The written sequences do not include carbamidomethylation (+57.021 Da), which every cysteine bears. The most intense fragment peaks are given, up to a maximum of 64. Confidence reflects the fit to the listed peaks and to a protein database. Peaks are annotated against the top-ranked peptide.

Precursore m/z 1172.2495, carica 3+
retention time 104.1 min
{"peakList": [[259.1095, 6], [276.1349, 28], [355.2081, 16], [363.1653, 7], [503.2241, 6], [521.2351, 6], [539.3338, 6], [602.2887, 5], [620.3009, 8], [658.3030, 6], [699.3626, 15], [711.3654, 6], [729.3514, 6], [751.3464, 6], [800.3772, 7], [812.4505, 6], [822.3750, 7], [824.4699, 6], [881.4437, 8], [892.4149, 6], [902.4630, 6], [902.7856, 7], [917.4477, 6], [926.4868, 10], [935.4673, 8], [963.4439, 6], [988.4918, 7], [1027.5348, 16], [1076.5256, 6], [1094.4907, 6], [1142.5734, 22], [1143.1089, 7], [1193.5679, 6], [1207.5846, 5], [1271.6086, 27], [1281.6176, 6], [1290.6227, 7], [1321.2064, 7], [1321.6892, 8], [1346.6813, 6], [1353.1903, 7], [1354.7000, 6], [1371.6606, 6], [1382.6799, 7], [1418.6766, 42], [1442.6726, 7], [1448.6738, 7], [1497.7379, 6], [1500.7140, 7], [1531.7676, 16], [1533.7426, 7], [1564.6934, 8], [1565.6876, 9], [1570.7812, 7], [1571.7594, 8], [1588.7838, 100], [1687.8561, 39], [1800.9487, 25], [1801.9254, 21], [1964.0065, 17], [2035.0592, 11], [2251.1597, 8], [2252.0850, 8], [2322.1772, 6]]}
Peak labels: 259.1095 -> b2-NH3; 276.1349 -> b2; 355.2081 -> y3; 363.1653 -> b3; 503.2241 -> b5-H2O; 521.2351 -> b5; 539.3338 -> y5; 602.2887 -> b6-H2O; 620.3009 -> b6; 699.3626 -> y6; 751.3464 -> b7; 812.4505 -> y7; 822.3750 -> b8; 917.4477 -> b9-H2O; 926.4868 -> y8; 935.4673 -> b9; 1027.5348 -> y9; 1142.5734 -> y10; 1193.5679 -> b11; 1271.6086 -> y11; 1281.6176 -> y23-H2O++; 1290.6227 -> y23++; 1382.6799 -> y25++; 1418.6766 -> y12; 1497.7379 -> y27++; 1531.7676 -> y13; 1570.7812 -> y14-H2O; 1571.7594 -> y14-NH3; 1588.7838 -> y14; 1687.8561 -> y15; 1800.9487 -> y16; 1964.0065 -> y17; 2035.0592 -> y18; 2322.1772 -> y21
Possible sequences:
- FQSSAVMALQ[Deamidated]EASEAYLVGLFEDTNLCAIHAK - 65%
- FQSSAVMALQEASEAYLVGLFEDTNLCAIHAK with an M+1 precursor - 20%
- other - 15%
The 1 Da shift has two readings: isotope or deamidation.
Organism: Homo sapiens

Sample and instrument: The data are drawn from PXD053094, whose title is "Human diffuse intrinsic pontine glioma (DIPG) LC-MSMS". The sample derives from Homo sapiens. Recorded for this sample: material: anti-Flag immunoprecipitate from whole-cell lysate; extract: Flag affinity pull-down, SDS-PAGE gel bands. Proteins were cut into peptides with trypsin. MS instrument: Q Exactive HF | fragmentation: HCD.